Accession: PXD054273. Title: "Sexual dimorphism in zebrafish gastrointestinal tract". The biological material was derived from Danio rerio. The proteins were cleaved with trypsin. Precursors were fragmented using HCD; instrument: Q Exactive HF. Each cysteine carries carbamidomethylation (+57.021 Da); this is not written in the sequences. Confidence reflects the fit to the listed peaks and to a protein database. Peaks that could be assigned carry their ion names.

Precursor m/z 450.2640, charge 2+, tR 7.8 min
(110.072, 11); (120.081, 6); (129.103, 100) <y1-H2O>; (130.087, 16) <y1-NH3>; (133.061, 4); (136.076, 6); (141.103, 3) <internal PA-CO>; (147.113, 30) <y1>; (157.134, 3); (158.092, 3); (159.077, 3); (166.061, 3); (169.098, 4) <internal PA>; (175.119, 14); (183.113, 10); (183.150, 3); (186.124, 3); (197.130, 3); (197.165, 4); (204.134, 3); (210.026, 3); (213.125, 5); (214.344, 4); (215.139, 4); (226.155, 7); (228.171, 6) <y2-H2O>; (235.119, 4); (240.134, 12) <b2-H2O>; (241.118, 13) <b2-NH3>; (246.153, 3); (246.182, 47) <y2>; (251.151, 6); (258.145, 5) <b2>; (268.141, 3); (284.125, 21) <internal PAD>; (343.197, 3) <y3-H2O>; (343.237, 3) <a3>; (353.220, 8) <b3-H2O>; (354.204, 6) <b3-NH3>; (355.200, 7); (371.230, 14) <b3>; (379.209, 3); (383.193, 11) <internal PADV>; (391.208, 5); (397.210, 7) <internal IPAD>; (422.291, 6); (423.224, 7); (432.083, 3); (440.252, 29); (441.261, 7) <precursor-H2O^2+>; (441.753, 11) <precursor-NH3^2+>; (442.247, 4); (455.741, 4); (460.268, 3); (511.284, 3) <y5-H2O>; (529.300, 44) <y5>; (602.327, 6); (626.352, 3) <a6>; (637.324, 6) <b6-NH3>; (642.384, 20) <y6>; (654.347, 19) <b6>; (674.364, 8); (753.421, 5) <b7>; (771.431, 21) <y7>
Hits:
1. KEIPADVK (0.99)
Elemental formula: C40H70N10O13
Monoisotopic mass: 898.5124 Da
Mass error: +1.2 ppm
Share of listed intensity explained: 69%
Backbone bonds with an ion: 5 of 7
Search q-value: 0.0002
Order not fixed by the main ion series: P4-D6